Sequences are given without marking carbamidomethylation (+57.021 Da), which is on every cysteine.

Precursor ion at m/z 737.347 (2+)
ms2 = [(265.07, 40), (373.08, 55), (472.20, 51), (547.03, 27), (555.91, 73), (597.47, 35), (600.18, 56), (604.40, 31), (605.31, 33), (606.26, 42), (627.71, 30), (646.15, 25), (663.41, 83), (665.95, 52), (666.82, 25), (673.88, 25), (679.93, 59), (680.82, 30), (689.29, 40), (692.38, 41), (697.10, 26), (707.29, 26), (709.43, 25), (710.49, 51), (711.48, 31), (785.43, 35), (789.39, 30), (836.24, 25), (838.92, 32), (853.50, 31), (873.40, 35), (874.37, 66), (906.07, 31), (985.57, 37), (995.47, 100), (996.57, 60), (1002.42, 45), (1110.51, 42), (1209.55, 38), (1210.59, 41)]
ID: DEQVQKGPLDVDM, 0.99
Molecular formula: C61H100N16O24S; Calculated mass: 1472.6817 Da; Intensity explained: 48%; Backbone bonds with an ion: 8 of 12; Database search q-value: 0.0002; Neutral mass: 1472.679 Da
Identified fragments: 265.07 is y(2), 373.08 is b(3), 472.20 is b(4), 555.91 is b(10)^2, 600.18 is b(5), 605.31 is b(11)^2, 679.93 is y(12)^2, 689.29 is y(6), 785.43 is b(7), 874.37 is y(8), 995.47 is b(9), 996.57 is b(9) M+1, 1002.42 is y(9), 1110.51 is b(10), 1209.55 is b(11)

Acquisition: Sample: Schizosaccharomyces pombe OY26. Conditions of this sample: strain: oy26; material: whole cell lysate; extract: in-gel digest with AspN. Digested with Asp-N. These are CID spectra acquired on LTQ Orbitrap Elite. MS2 resolution: low (0.5 m/z tolerance).